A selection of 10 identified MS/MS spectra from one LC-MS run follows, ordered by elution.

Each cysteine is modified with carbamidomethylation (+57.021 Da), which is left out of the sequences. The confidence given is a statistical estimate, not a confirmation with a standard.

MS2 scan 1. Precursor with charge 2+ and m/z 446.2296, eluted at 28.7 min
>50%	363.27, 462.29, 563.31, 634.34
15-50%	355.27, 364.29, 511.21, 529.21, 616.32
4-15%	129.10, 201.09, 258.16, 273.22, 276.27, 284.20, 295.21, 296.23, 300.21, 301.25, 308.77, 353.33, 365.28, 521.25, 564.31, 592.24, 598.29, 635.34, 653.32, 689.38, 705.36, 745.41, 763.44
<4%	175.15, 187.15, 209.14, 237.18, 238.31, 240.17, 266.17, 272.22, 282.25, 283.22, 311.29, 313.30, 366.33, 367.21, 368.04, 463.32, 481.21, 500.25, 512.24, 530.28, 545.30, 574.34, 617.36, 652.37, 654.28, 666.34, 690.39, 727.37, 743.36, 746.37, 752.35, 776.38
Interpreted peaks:
175.15 → y1
276.27 → y2
363.27 → y3
462.29 → y4
563.31 → y5
634.34 → y6
763.44 → y7
129.10 → b2
258.16 → b3
529.21 → b6
616.32 → b7
545.30 → y5-H2O
745.41 → y7-H2O
240.17 → b3-H2O
511.21 → b6-H2O
598.29 → b7-H2O
689.38 → a8
463.32 → y4 iso1
512.24 → b6-H2O iso1
530.28 → b6 iso1
564.31 → y5 iso1
635.34 → y6 iso1
Likeliest peptide: GAEATVSTR 99%

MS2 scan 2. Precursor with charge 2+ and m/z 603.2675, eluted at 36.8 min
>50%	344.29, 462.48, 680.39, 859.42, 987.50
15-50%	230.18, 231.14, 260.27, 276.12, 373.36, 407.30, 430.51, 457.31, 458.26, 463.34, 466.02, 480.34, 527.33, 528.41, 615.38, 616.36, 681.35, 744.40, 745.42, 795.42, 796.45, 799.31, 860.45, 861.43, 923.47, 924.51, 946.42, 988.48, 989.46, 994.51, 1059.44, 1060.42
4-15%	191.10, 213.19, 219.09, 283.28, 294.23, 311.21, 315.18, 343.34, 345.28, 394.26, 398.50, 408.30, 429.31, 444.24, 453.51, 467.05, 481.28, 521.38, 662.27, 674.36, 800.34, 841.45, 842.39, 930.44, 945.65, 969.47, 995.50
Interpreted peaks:
260.27 → y2
407.30 → y3
615.38 → y5
744.40 → y6
859.42 → y7
430.51 → y7^2+
930.44 → y8
466.02 → y8^2+
987.50 → y9
219.09 → b2
276.12 → b3
662.27 → b7
799.31 → b8
946.42 → b9
1059.44 → b10
527.33 → y4-NH3
841.45 → y7-H2O
969.47 → y9-H2O
444.24 → b5-H2O
191.10 → a2
616.36 → y5 iso1
745.42 → y6 iso1
800.34 → b8 iso1
860.45 → y7 iso1
988.48 → y9 iso1
1060.42 → b10 iso1
Likeliest peptide: SMGADEAHM[Oxidation]IK 99%

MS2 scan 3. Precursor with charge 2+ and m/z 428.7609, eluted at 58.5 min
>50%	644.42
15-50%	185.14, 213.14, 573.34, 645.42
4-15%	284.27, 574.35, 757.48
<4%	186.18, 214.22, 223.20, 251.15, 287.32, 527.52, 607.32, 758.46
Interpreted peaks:
573.34 → y5
287.32 → y5^2+
644.42 → y6
757.48 → y7
213.14 → b2
284.27 → b3
185.14 → a2
574.35 → y5 iso1
645.42 → y6 iso1
758.46 → y7 iso1
Likeliest peptide: VLAPESLK 90%

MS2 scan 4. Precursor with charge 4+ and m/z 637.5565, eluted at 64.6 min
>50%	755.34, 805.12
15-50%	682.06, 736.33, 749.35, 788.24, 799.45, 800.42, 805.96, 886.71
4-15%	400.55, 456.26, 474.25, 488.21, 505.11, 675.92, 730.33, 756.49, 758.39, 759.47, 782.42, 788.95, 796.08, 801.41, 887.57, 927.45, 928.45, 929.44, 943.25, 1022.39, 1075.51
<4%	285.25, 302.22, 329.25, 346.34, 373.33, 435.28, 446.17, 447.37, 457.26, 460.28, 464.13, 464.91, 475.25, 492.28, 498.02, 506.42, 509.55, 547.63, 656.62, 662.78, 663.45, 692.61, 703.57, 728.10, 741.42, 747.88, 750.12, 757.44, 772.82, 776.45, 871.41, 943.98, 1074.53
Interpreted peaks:
805.12 → y17^2+
886.71 → y18^2+
682.06 → y21^3+
736.33 → y22^3+
755.34 → y23^3+
788.24 → y24^3+
285.25 → b3
505.11 → b5
663.45 → b7
776.45 → b8
675.92 → y21-H2O^3+
488.21 → b5-NH3
1075.51 → b11-H2O
749.35 → y23-H2O^3+ or y23-NH3^3+
Likeliest peptide: ANVGYGTIYPGAM[Oxidation]SHQSGSAGHLAGK 99%

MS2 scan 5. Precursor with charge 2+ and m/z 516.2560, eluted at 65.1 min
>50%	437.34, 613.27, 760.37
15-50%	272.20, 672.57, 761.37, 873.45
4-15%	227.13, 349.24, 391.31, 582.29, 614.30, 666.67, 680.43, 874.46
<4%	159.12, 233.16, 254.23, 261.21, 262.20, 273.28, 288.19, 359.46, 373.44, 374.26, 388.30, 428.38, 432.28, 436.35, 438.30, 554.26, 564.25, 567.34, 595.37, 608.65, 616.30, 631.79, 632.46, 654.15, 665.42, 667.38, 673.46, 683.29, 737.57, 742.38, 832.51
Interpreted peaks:
349.24 → y3
613.27 → y5
760.37 → y6
873.45 → y7
437.34 → y7^2+
159.12 → b2
272.20 → b3
582.29 → b5
683.29 → b6
428.38 → y7-H2O^2+
665.42 → b6-H2O
391.31 → a4
554.26 → a5
614.30 → y5 iso1
761.37 → y6 iso1
874.46 → y7 iso1
Likeliest peptide: SAIFYTSDK 99%

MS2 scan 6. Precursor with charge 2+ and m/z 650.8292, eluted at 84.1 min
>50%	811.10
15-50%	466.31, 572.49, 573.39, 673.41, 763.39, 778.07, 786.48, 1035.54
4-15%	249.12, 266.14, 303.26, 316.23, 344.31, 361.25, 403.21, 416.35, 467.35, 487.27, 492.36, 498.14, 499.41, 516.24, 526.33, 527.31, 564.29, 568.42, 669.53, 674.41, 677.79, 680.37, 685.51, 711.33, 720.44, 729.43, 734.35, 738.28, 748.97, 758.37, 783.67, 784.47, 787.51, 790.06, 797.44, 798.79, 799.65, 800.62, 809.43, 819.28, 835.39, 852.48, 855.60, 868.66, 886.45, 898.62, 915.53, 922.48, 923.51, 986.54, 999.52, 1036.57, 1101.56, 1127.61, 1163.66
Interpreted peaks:
466.31 → y4
680.37 → y6
809.43 → y7
922.48 → y8
1035.54 → y9
1163.66 → y10
266.14 → b2
492.36 → b4
720.44 → b6
835.39 → b7
564.29 → y5-NH3
573.39 → y10-H2O^2+
249.12 → b2-NH3
361.25 → b3-H2O
467.35 → y4 iso1
923.51 → y8 iso1
1036.57 → y9 iso1
Likeliest peptide: HQLLEVDGFDK 99%

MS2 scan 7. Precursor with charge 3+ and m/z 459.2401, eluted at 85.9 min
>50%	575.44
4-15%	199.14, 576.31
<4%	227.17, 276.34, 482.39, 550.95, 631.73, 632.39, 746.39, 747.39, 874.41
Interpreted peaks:
482.39 → y8^2+
575.44 → y9^2+
631.73 → y10^2+
227.17 → b2
199.14 → a2
Likeliest peptide: LIWMVGERDEK 90%

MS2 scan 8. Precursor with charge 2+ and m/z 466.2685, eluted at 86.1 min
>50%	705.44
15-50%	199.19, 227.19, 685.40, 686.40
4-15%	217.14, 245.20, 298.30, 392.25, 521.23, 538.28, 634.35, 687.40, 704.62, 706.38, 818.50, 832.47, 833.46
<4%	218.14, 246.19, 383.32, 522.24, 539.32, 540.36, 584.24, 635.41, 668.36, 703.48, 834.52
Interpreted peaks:
392.25 → y4
521.23 → y5
634.35 → y6
705.44 → y7
818.50 → y8
227.19 → b2
298.30 → b3
540.36 → b5
199.19 → a2
383.32 → a4
635.41 → y6 iso1
706.38 → y7 iso1
Likeliest peptide: ILALEMGGK 99%

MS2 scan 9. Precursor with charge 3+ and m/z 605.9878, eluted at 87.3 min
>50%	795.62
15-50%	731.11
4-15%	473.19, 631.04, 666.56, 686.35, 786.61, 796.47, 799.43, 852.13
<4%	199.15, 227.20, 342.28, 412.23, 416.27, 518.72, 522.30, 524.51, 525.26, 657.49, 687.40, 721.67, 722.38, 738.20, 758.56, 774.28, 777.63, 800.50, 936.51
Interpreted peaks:
631.04 → y11^2+
666.56 → y12^2+
731.11 → y13^2+
795.62 → y14^2+
852.13 → y15^2+
227.20 → b2
786.61 → y14-H2O^2+
199.15 → a2
Likeliest peptide: IIEEATSPSLTDDLRR 90%

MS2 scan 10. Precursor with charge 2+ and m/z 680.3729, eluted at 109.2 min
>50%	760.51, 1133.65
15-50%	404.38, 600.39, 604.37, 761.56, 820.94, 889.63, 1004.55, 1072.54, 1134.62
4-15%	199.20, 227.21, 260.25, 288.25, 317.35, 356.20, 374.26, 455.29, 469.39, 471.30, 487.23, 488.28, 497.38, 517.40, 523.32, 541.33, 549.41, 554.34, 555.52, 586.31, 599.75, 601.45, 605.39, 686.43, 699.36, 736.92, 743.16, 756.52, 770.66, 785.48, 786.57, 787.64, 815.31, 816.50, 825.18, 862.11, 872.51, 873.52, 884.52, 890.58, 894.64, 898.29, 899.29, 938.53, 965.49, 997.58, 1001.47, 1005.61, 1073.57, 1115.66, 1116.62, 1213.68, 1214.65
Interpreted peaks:
260.25 → y2
317.35 → y3
404.38 → y4
517.40 → y5
604.37 → y6
760.51 → y8
889.63 → y9
1004.55 → y10
1133.65 → y11
227.21 → b2
356.20 → b3
471.30 → b4
600.39 → b5
699.36 → b6
756.52 → b7
1213.68 → b12
872.51 → y9-NH3
1115.66 → y11-H2O
938.53 → b9-H2O
199.20 → a2
601.45 → b5 iso1
605.39 → y6 iso1
761.56 → y8 iso1
873.52 → y9-NH3 iso1
890.58 → y9 iso1
1005.61 → y10 iso1
1134.62 → y11 iso1
1214.65 → b12 iso1
Likeliest peptide: LIEDEVGSISGLK 99%

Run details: Peptides were generated by digestion with trypsin. The method of fragmentation was CID. Fragments were measured at unit resolution, so match them within 0.5 m/z.